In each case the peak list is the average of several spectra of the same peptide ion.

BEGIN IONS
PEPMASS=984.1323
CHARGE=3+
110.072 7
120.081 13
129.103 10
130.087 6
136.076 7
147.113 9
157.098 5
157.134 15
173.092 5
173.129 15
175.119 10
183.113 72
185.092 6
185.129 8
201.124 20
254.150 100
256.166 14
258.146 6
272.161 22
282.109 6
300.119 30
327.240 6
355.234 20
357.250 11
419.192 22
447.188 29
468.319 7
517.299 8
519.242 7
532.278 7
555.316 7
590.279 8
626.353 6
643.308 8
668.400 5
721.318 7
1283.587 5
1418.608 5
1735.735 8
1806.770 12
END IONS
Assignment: VTAIPSDFITVASTESC(cam)PFAIMANEEK plus a sodium ion in place of a proton (+21.982 Da), site not determined [fairly confident, 90%]
Explained peaks: {"b3-H2O": 254.150, "b2-H2O": 183.113, "PSD internal": 300.119, "PSDF internal": 447.188, "b3": 272.161, "b2": 201.124, "a2": 173.129, "AI-CO internal": 157.134, "F immonium": 120.081, "y16": 1806.770, "y1-H2O": 129.103, "y1": 147.113, "AI internal": 185.129, "y15": 1735.735, "y5": 590.279, "y6": 721.318, "y4": 519.242, "y2-H2O": 258.146, "PSD-H2O internal": 282.109, "PS internal": 185.092, "y1-NH3": 130.087, "PS-CO internal": 157.098, "TA internal": 173.092, "y23++": 1283.587}

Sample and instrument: Derived from Escherichia coli. Precursor fragmentation: HCD.